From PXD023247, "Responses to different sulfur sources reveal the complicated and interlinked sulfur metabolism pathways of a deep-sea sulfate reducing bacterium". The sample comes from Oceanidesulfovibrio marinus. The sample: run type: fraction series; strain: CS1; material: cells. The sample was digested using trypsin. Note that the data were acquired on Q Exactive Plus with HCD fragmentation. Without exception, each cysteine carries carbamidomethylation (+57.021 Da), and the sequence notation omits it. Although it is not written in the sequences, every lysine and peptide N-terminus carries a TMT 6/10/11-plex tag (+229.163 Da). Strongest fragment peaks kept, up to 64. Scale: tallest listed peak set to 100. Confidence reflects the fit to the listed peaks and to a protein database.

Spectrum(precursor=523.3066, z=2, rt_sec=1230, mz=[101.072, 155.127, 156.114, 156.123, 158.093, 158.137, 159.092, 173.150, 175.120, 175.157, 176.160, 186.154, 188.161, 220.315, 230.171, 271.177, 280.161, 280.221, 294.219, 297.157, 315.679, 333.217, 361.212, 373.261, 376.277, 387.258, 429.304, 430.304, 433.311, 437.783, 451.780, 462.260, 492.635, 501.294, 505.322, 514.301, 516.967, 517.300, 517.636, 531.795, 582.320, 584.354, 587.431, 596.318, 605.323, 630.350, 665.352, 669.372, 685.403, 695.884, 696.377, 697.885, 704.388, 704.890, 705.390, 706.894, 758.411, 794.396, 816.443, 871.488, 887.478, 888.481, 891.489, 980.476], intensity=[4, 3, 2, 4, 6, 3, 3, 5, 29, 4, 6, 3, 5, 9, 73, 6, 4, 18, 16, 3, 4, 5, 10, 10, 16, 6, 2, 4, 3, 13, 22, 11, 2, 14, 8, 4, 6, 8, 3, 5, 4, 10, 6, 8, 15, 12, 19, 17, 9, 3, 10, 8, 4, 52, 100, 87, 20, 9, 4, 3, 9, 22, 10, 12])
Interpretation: MTPAQIR
Estimated probability: 98%
Not ruled out: nothing close
Error: +3.2 ppm | Backbone bonds with an ion: 5 of 6 | Protein match: sulfate adenylyltransferase (sat, A0A6P1ZKR7) | Protein positions: 187-193 | Taxon: Oceanidesulfovibrio marinus | Specificity: one end was not made by the enzyme | Order not shown by the fragments: P3-A4
What each peak is:
- 101.072: immonium Q
- 158.093: y1-NH3
- 175.120: y1
- 230.171: tag ion
- 271.177: y2-NH3
- 333.217: a1
- 361.212: b1
- 462.260: b2
- 514.301: prec-H2O++
- 584.354: y5
- 630.350: b4
- 685.403: y6
- 758.411: b5
- 871.488: b6